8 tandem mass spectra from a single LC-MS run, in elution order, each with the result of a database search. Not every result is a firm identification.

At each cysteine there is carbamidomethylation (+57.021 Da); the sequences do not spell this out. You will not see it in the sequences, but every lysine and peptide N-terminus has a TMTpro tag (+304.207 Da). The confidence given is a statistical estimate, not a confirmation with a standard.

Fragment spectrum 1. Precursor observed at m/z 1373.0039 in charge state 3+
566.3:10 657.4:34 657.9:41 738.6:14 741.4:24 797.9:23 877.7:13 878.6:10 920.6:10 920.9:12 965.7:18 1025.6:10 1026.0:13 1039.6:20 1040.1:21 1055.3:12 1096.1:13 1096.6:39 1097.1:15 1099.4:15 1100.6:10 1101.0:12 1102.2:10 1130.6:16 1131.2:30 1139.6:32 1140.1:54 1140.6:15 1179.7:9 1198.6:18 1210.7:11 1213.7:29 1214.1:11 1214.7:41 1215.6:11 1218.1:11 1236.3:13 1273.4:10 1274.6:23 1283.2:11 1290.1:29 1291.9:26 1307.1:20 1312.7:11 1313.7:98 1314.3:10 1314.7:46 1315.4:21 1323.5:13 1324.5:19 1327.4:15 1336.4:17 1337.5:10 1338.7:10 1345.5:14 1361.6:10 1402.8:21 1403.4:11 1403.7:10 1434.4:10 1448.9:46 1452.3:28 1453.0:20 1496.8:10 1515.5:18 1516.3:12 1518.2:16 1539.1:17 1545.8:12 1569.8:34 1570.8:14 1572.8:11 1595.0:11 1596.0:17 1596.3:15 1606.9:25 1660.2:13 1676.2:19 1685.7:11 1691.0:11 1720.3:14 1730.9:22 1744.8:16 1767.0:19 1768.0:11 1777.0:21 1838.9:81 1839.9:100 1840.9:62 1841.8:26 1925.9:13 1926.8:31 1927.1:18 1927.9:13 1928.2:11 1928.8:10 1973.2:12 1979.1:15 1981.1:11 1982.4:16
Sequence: KFWQDPALCCYLSPGDEQ[Deamidated]VNCFNINYLR [75%]
Interpreted peaks:
1839.9: y15
1313.7: b5
1840.9: y15 13C
1139.6: b13²⁺
1926.8: y16
1213.7: y9
741.4: b7²⁺
1402.8: y23²⁺
1777.0: b24²⁺
1039.6: b11²⁺
1453.0: b19²⁺
1198.6: b4
1099.4: y8
1720.3: b23²⁺
1096.1: b12²⁺
1403.4: b18²⁺
1685.7: y13
1595.0: b8
1312.7: y10
1691.0: y27²⁺
920.6: y15²⁺
1100.6: y8 13C

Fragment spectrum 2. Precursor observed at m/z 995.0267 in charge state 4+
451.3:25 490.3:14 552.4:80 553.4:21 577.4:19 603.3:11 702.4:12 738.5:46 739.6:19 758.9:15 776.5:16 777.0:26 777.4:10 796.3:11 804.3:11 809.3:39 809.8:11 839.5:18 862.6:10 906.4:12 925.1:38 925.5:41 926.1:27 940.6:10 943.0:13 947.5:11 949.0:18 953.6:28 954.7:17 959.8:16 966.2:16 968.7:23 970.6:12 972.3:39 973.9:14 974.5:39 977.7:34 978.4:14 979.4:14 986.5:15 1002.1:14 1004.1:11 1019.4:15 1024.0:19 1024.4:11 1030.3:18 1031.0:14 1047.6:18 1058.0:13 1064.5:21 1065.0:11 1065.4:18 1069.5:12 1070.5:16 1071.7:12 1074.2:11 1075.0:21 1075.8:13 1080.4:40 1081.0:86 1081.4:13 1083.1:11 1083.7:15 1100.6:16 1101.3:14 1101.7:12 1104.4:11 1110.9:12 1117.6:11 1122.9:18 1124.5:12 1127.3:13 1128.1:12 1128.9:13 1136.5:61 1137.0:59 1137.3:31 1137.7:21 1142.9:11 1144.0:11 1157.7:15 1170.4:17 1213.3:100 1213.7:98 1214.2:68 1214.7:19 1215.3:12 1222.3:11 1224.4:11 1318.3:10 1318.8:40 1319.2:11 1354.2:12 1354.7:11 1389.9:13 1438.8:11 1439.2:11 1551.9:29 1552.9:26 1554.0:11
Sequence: NAATEDLWESLEN[Deamidated]ASGKPIAAVM[Oxidation]NTWTK [90%]
Interpreted peaks:
1213.7: b17²⁺
552.4: y2
738.5: y3
925.5: b14²⁺
1318.8: b19²⁺
925.1: y20³⁺
1551.9: y11
953.6: y5
1552.9: y11 13C
451.3: y1
553.4: y2 13C
739.6: y3 13C
839.5: y4
954.7: y5 13C
776.5: y11²⁺
1100.6: y6
1157.7: y16²⁺
490.3: b2
1389.9: b21²⁺
1354.2: b20²⁺
1222.3: y17²⁺

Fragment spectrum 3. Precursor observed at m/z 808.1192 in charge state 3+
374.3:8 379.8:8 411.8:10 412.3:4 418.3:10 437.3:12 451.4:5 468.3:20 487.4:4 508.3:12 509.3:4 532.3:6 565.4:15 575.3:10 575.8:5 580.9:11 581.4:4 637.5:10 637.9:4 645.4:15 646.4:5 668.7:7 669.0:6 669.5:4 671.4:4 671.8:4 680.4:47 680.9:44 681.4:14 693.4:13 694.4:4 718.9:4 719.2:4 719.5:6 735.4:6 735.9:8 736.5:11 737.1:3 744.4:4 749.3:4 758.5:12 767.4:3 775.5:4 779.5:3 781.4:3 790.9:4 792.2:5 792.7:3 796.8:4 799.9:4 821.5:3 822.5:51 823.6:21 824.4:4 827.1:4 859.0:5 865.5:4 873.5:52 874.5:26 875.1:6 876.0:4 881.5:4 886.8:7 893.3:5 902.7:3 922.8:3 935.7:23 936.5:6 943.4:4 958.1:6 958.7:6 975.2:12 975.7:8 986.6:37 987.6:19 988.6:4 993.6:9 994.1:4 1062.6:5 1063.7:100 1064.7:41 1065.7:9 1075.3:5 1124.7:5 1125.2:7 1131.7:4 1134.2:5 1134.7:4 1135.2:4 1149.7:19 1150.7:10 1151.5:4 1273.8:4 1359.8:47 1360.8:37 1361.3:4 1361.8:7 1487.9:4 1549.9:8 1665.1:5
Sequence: LFQELQPLYLN[Deamidated]LHAYVR [99%]
Interpreted peaks:
1063.7: b6
873.5: y7
822.5: b4
680.4: y11²⁺
1359.8: y11
1064.7: b6 13C
986.6: y8
1360.8: y11 13C
874.5: y7 13C
935.7: b5
823.6: b4 13C
468.3: b5²⁺
987.6: y8 13C
1149.7: y9
645.4: y5
565.4: b2
693.4: b3
437.3: y3
758.5: y6
508.3: y4
580.9: b7²⁺
418.3: b1
575.3: y9²⁺
1150.7: y9 13C
637.5: b8²⁺
411.8: b4²⁺
993.6: b14²⁺
379.8: y6²⁺
1549.9: b10
936.5: b5 13C
958.1: b13²⁺
646.4: y5 13C
1124.7: b16²⁺
1665.1: b11
1075.3: b15²⁺
775.5: b10²⁺
744.4: y12²⁺
1273.8: b8
1487.9: y12
865.5: y14²⁺
509.3: y4 13C
694.4: b3 13C

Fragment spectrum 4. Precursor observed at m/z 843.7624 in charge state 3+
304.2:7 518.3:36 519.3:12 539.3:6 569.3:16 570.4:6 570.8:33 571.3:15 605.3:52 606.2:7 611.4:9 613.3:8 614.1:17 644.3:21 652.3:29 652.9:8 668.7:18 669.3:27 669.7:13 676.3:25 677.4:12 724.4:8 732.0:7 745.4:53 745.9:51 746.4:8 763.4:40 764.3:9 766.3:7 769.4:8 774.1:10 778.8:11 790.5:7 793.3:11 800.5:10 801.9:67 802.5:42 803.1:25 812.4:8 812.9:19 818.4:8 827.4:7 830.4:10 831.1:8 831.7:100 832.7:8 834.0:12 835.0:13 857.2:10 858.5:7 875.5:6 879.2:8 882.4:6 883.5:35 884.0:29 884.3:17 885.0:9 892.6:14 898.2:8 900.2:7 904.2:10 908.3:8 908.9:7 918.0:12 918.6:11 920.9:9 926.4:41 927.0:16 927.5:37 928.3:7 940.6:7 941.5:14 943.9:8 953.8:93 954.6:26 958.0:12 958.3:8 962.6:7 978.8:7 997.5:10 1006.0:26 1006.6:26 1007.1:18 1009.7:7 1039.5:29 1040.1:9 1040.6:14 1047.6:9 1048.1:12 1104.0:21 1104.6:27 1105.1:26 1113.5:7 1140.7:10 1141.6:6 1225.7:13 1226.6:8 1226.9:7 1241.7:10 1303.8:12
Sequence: AVFFAGNEYWIYSASTLER isolated at M+1 [85%]
Interpreted peaks:
953.8: y16²⁺ or b14-H2O²⁺
801.9: b11²⁺
745.4: b10²⁺
605.3: y5
926.4: y8
763.4: y7
518.3: y4
883.5: b12²⁺
570.8: b8²⁺
652.3: b9²⁺
1039.5: y9
1006.0: b15²⁺
676.3: y6
1104.0: b17-H2O²⁺
927.0: b13²⁺
1225.7: y10
519.3: y4 13C
918.0: b13-H2O²⁺
1303.8: b9
677.4: y6 13C
1140.7: b8
764.3: y7 13C
1047.6: b16-H2O²⁺
769.4: b4
613.3: y10²⁺
1226.6: y10 13C
606.2: y5 13C
304.2: y2
962.6: b14²⁺
1141.6: b8 13C

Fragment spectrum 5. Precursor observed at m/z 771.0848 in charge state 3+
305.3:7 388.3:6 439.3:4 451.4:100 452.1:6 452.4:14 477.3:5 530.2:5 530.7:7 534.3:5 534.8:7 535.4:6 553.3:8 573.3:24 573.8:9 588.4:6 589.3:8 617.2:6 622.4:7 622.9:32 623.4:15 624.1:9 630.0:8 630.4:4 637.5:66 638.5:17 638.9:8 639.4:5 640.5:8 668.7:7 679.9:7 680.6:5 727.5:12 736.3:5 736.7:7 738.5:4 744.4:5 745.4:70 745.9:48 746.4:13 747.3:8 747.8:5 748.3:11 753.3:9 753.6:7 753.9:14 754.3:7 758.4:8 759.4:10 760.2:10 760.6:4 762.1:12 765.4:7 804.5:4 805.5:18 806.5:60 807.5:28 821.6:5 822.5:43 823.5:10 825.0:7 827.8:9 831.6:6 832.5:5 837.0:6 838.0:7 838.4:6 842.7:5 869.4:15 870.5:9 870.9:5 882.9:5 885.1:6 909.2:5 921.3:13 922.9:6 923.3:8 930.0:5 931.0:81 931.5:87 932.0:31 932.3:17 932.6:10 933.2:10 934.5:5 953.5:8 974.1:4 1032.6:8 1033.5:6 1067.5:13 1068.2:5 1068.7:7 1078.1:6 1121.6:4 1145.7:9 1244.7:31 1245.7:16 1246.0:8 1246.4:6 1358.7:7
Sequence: SWDIPELVNMGQWK [99%]
Interpreted peaks:
451.4: y1
931.0: b13²⁺
745.4: b10²⁺
637.5: y2
806.5: b4
822.5: y4
622.9: b8²⁺
1244.7: b8
807.5: b4 13C
573.3: b7²⁺
805.5: y4-NH3
638.5: y2 13C
1245.7: b8 13C
1067.5: y6
823.5: y4 13C
1145.7: b7
753.3: y10²⁺
640.5: y8²⁺
953.5: y5
1032.6: b6
838.0: b12²⁺
679.9: b9²⁺
1358.7: b9
1033.5: b6 13C
804.5: y4-H2O

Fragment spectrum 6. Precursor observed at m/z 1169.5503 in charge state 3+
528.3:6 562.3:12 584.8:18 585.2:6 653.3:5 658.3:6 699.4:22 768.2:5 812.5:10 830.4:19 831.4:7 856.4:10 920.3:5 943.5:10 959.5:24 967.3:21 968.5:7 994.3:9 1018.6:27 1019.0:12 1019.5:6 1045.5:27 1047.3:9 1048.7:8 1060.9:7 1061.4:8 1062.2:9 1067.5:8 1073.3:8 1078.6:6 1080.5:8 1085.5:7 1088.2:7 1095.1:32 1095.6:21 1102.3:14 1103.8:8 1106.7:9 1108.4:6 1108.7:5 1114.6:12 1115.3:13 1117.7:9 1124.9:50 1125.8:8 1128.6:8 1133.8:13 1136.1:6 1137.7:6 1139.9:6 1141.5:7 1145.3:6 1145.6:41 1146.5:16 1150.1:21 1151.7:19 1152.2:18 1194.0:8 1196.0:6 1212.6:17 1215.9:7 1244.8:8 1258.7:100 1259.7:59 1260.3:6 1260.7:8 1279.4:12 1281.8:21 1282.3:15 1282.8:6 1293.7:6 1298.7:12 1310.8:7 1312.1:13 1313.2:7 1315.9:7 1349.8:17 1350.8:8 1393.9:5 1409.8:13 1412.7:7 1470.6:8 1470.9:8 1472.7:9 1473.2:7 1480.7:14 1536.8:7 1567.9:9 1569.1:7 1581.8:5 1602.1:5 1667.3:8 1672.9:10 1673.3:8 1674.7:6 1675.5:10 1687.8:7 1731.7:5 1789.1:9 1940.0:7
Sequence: MCSEFWLPDTFGYSAQ[Deamidated]LPQIMHGCGIR [35%]; MCSEFWLPDTFGYSAQLPQIMHGCGIR isolated at M+1 [30%]
Interpreted peaks for the leading candidate:
1258.7: b7
1259.7: b7 13C
1124.9: y20²⁺
1145.6: b6
959.5: b5
699.4: y6
1281.8: y11
830.4: y7
1151.7: y10-NH3
584.8: y10²⁺
1146.5: b6 13C
1019.0: y18²⁺
562.3: y5
812.5: b4
943.5: y8
1789.1: y16
1412.7: y24²⁺
831.4: y7 13C
1473.2: b22²⁺
1581.8: b24²⁺

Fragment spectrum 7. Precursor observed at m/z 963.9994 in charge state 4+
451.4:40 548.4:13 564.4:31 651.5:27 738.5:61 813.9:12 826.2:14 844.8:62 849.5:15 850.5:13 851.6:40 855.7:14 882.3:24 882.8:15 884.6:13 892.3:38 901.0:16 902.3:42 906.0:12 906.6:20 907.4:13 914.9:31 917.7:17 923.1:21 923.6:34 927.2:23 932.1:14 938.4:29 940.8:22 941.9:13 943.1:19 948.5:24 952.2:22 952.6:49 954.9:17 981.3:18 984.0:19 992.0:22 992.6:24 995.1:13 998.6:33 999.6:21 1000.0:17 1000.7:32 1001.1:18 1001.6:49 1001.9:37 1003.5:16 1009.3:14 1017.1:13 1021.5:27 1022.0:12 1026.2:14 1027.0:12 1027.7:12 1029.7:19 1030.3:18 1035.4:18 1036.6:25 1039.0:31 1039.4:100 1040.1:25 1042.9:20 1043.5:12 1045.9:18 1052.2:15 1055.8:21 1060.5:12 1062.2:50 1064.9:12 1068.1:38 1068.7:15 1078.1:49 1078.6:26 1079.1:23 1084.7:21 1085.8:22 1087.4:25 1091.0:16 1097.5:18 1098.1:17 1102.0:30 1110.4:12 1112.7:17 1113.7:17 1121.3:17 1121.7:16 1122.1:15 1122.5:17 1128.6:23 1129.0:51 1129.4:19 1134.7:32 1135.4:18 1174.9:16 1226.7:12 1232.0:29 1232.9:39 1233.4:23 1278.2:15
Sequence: ESCVVSFYLSADHELLSPTNYHFLSSLK isolated at M+1 [90%]; ESCVVSFYLSADHELLSPTN[Deamidated]YHFLSSLK [10%]
Interpreted peaks for the leading candidate:
738.5: y4
1001.6: b23³⁺
1078.1: b16²⁺
851.6: y5
451.4: y1
1068.1: b25³⁺
998.6: y6
564.4: y2
1039.0: b24³⁺
1021.5: b15²⁺
651.5: y3
948.5: b6-H2O
999.6: y6 13C
1121.7: b17²⁺

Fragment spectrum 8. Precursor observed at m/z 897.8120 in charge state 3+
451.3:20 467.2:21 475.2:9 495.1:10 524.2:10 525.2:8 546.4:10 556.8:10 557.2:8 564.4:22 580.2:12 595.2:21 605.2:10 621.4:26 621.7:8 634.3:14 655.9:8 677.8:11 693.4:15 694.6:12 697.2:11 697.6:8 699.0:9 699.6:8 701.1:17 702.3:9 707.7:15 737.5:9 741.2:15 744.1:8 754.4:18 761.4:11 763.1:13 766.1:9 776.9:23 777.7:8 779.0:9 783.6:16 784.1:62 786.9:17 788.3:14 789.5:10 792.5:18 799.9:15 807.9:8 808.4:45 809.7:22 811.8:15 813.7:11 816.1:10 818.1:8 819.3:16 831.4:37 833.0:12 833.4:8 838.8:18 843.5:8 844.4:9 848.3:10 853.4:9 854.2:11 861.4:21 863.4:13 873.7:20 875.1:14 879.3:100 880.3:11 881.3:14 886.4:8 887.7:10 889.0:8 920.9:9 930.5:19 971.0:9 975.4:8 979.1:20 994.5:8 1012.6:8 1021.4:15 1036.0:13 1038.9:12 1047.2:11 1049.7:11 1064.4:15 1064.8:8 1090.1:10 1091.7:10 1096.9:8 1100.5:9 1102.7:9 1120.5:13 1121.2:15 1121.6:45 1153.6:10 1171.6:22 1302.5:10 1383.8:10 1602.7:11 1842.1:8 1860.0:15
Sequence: FELLGCELDGCFNPLGLK isolated at M+1 [55%]; FELLGCELDGCFN[Deamidated]PLGLK [35%]
Interpreted peaks for the leading candidate:
831.4: y5
621.4: y3
564.4: y2
873.7: b12²⁺
979.1: b14²⁺
451.3: y1
930.5: b13²⁺
799.9: b11²⁺
1860.0: b13
1120.5: b17²⁺ or y17²⁺
1153.6: b7

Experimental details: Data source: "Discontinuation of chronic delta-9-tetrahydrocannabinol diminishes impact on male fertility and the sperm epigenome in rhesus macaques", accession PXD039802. The material is from Macaca mulatta. Adult male rhesus macaques consumed daily THC edibles with stepwise dose increases, then stopped THC; each animal served as its own control. Seminal fluid was sampled before THC, at moderate and heavy THC doses, and after discontinuation, and compared by TMT quantitative proteomics. Sample conditions: run type: fraction series; material: seminal fluid; mixed conditions: pre-THC, moderate THC, heavy THC and post-discontinuation samples plus pooled reference. The sample was digested using trypsin. Acquisition was done on Orbitrap Fusion. Fragments were measured at unit resolution, so match them within 0.5 m/z.